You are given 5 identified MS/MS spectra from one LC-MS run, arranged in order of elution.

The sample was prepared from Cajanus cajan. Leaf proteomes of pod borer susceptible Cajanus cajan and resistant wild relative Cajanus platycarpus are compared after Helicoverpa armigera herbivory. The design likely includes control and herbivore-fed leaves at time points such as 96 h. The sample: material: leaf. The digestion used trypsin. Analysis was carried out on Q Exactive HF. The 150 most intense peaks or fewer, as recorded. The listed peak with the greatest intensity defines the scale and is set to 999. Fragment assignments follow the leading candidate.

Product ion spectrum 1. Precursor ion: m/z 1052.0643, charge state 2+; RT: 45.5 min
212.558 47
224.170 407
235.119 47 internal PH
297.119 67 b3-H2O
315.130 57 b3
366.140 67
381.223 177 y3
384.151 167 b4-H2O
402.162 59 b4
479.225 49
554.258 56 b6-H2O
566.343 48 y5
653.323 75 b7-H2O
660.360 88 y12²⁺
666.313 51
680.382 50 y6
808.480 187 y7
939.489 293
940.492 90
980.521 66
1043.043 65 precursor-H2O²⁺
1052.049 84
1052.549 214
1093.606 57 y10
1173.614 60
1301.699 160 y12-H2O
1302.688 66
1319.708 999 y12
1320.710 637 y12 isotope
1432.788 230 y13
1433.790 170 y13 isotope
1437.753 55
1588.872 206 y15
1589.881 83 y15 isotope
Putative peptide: EGQSIGVIPEGIDKNGKPHK
Chance of being right: 0.99
PTMs: none
Molecular formula: C91H151N27O30
Calculated monoisotopic mass: 2102.1120 Da
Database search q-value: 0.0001
Measured neutral mass: 2102.114 Da
Residues the ladder does not order: E1-Q3, G6-V7, P9-E10, G11-D13, G16-K17, P18-K20

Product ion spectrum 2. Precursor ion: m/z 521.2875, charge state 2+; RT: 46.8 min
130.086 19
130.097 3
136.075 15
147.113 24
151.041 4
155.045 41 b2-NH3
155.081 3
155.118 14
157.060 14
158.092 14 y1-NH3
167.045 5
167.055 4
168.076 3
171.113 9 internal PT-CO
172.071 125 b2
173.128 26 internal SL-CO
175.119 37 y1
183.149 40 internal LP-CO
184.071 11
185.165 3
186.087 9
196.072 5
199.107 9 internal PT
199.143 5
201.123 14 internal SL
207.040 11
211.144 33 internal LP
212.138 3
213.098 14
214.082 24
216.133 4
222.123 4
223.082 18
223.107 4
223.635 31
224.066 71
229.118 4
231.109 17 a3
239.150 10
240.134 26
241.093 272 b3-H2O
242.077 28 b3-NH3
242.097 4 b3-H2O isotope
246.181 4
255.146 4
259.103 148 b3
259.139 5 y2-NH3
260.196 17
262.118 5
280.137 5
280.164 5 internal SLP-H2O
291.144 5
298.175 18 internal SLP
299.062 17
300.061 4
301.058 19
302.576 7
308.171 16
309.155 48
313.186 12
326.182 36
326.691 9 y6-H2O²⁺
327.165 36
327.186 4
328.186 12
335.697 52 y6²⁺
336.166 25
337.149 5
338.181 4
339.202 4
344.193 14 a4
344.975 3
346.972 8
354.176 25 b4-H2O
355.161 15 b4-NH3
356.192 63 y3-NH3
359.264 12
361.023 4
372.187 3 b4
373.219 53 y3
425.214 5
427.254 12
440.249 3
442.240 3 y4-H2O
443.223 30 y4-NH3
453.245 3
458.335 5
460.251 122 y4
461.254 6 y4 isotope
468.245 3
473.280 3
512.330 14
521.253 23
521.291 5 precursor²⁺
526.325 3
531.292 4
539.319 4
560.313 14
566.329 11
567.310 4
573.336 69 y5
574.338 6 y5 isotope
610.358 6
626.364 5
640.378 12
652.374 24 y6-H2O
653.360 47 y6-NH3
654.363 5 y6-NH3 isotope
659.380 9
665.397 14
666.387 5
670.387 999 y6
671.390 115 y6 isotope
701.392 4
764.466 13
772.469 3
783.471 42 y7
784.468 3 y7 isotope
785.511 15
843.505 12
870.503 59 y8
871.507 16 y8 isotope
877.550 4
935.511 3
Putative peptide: GNSLPLSPTR
Chance of being right: 0.99
PTMs: none
Molecular formula: C44H76N14O15
Calculated monoisotopic mass: 1040.5615 Da
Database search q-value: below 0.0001
Measured neutral mass: 1040.560 Da
Residues the ladder does not order: G1-N2, P8-T9
Likely co-fragmented peptide: QAALVLNASR, charge 2, m/z 521.80; its peaks: 560.313 y5, 659.380 y6, 772.469 y7, 843.505 y8

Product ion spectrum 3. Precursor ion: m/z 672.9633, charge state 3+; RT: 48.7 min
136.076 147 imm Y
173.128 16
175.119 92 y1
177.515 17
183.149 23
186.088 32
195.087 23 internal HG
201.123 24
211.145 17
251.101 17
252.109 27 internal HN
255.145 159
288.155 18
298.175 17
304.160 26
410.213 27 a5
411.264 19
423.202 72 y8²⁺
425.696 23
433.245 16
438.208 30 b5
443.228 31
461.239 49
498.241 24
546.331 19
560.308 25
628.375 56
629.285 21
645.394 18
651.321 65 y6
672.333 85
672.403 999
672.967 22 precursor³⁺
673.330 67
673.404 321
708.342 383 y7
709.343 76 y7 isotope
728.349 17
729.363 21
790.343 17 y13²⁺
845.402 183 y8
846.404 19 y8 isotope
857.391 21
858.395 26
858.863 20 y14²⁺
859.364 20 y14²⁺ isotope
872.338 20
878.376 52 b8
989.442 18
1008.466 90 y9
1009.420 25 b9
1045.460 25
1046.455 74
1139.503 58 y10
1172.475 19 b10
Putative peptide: GGSVHNYYMYHGGTNFGR
Chance of being right: 0.90
PTMs: none
Molecular formula: C89H121N27O26S
Calculated monoisotopic mass: 2015.8697 Da
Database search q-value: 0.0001
Measured neutral mass: 2015.868 Da
Residues the ladder does not order: G1-V4, N6-Y8, G13-G17

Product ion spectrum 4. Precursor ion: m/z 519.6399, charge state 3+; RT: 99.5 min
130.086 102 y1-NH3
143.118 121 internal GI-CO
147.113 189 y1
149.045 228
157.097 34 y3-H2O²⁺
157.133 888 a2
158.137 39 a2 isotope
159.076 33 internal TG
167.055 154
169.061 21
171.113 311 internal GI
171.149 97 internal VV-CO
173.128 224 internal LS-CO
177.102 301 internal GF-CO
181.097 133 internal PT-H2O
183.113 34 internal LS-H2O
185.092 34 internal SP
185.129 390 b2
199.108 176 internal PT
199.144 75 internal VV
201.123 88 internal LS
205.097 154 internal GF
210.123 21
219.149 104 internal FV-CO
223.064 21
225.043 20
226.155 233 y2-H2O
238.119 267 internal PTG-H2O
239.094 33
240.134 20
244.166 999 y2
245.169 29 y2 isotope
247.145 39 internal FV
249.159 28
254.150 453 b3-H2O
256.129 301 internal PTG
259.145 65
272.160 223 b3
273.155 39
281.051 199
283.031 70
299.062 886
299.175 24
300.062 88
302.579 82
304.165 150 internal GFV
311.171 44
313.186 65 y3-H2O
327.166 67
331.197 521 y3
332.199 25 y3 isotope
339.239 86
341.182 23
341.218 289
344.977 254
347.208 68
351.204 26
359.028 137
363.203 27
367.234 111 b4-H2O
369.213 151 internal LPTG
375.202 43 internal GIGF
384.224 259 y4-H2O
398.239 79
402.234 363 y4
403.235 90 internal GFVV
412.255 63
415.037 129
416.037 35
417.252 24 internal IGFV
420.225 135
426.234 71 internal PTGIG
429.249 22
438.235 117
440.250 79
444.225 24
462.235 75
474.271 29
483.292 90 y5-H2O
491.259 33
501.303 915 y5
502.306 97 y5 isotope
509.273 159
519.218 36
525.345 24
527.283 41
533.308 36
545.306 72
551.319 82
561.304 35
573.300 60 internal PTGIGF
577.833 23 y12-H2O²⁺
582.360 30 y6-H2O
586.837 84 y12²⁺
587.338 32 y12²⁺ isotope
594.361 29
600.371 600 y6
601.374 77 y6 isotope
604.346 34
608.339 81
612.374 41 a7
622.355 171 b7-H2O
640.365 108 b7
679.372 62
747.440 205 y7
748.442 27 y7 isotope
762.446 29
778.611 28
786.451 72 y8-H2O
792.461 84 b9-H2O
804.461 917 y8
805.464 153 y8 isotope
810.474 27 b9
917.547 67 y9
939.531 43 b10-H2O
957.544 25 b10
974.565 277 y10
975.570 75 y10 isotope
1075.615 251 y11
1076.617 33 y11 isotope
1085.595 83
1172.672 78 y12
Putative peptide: ALSLPTGIGFVVASPK
Chance of being right: 0.99
PTMs: none
Molecular formula: C73H121N17O20
Calculated monoisotopic mass: 1555.8974 Da
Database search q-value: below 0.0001
Measured neutral mass: 1555.898 Da
Residues the ladder does not order: A1-L2

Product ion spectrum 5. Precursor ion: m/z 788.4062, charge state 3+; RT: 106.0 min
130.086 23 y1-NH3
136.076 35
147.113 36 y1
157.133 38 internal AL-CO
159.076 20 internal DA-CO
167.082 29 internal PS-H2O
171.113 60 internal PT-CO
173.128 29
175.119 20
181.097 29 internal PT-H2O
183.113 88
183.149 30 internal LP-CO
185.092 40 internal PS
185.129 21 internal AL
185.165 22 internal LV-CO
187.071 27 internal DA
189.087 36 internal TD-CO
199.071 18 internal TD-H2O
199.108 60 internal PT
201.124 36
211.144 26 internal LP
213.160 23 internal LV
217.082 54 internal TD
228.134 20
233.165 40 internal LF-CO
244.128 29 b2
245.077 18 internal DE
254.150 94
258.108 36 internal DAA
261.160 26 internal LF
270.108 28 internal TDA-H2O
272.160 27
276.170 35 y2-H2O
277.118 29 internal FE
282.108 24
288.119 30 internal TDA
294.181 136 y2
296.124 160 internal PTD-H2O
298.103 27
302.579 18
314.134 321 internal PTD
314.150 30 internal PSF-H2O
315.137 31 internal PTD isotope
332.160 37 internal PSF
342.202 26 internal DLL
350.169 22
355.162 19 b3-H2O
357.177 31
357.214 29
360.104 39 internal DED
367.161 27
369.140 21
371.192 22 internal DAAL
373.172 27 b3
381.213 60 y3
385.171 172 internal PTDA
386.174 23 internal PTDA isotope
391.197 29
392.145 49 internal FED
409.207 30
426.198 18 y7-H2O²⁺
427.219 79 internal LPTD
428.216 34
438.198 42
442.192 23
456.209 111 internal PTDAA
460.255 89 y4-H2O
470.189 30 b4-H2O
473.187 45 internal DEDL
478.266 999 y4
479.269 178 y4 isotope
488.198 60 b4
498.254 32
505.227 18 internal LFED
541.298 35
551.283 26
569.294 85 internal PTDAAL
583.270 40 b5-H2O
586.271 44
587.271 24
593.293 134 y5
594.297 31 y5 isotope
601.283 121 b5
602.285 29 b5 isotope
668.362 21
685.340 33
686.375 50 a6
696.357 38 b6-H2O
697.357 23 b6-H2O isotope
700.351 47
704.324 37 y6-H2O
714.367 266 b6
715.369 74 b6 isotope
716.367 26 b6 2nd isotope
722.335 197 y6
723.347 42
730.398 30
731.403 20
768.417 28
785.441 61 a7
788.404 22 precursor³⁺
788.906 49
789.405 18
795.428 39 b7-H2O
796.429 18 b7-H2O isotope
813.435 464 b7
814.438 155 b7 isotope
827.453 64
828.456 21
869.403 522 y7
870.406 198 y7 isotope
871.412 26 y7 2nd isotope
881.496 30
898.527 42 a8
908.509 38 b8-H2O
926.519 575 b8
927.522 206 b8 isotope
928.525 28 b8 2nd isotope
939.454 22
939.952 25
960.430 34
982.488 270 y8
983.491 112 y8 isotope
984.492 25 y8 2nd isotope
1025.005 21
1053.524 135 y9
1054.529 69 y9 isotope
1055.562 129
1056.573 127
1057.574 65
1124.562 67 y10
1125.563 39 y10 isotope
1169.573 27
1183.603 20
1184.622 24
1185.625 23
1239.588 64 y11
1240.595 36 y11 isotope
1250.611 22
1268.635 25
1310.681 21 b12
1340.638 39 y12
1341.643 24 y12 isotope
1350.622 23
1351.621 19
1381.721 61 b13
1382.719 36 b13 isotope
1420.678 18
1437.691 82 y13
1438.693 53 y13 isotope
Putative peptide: KDEDLLVLPTDAALFEDPSFK
Chance of being right: 0.99
PTMs: none
Molecular formula: C108H167N23O36
Calculated monoisotopic mass: 2362.1944 Da
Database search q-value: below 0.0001
Measured neutral mass: 2362.197 Da
Residues the ladder does not order: K1-D2